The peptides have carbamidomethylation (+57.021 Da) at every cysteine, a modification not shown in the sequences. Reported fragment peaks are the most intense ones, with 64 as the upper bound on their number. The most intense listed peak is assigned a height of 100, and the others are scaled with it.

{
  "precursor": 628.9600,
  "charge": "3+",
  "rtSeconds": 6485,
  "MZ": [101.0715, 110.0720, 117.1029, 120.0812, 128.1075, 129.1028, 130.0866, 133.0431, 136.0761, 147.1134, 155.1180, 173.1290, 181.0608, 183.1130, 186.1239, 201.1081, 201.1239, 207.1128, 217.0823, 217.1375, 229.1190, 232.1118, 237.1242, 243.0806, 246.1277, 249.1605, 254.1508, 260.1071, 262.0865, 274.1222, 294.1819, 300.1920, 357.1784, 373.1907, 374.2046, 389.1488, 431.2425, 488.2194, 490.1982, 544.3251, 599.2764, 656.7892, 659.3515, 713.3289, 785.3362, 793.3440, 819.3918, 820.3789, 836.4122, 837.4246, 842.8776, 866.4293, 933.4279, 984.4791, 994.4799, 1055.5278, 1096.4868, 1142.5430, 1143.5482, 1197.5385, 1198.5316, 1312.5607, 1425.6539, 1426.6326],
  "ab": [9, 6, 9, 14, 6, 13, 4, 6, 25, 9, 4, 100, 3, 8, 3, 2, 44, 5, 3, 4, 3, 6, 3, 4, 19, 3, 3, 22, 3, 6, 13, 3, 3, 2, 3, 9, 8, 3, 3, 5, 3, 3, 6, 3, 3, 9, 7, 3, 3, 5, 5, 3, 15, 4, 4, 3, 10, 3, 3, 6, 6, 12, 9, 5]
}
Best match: TVVCLDTYNCDLHFK [99%]
Mods: only the fixed ones; Molecular formula: C82H125N21O26S2; Cleavages seen: 13 of 14; Species: Homo sapiens; Stretches of unproven order: T1-V2
Assignments:
- 147.1134: y1
- 294.1819: y2
- 431.2425: y3
- 544.3251: y4
- 659.3515: y5
- 819.3918: y6
- 933.4279: y7
- 1096.4868: y8
- 1197.5385: y9
- 599.2764: y9^2+
- 1312.5607: y10
- 656.7892: y10^2+
- 1425.6539: y11
- 713.3289: y11^2+
- 793.3440: y12^2+
- 842.8776: y13^2+
- 201.1239: b2
- 300.1920: b3
- 129.1028: y1-H2O
- 130.0866: y1-NH3
- 183.1130: b2-H2O
- 173.1290: a2
- 217.0823: int DT
- 229.1190: int LD
- 232.1118: int VC-CO
- 246.1277: int CL-CO
- 260.1071: int VC
- 274.1222: int CL
- 373.1907: int VCL
- 389.1488: int CLD
- 488.2194: int VCLD
- 490.1982: int CLDT
- 110.0720: imm H
- 120.0812: imm F
- 133.0431: imm C(cam)
- 136.0761: imm Y
- 1198.5316: y9 M+1

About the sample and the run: The sample material stems from Homo sapiens. Conditions of this sample: material: cell line. Precursors were fragmented using HCD.